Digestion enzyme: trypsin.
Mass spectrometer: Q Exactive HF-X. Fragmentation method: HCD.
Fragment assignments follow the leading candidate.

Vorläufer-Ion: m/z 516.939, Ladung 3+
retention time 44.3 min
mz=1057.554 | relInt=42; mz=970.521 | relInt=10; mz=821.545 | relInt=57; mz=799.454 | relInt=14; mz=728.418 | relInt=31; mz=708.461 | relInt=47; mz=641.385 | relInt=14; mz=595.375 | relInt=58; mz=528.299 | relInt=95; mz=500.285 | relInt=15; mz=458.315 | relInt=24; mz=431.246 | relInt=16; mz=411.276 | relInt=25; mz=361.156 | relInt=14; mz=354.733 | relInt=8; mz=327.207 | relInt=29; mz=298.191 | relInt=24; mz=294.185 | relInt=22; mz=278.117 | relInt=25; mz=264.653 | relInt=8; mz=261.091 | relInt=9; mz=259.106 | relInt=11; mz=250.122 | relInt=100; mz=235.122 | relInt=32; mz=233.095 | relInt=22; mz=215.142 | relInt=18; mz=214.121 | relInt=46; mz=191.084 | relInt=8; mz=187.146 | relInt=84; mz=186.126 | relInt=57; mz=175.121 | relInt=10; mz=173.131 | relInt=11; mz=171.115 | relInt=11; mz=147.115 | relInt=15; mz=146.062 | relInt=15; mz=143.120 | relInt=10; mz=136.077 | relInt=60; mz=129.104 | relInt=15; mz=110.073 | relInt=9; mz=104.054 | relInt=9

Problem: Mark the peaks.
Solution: H immonium = 110.07; y1-H2O = 129.10; Y immonium = 136.08; y1 = 147.12; int TI-CO = 187.15; int TI = 215.14; int PH = 235.12; a2 = 250.12; int SGN = 259.11; b2-NH3 = 261.09; y4++ = 264.65; b2 = 278.12; y2 = 294.19; b3-H2O = 361.16; y3 = 431.25; y4 = 528.30; y5 = 641.39; y6 = 728.42; y7 = 799.45; y9 = 970.52; y10 = 1057.55

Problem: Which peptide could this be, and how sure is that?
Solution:
1) NYTISGNASLPHFK, 0.99
Likely co-fragmented peptide: NVLIHGLIR (2+), giving y1 = 175.12; b2 = 214.12; b3 = 327.21; y4 = 458.32; y5 = 595.38; y6 = 708.46; y7 = 821.55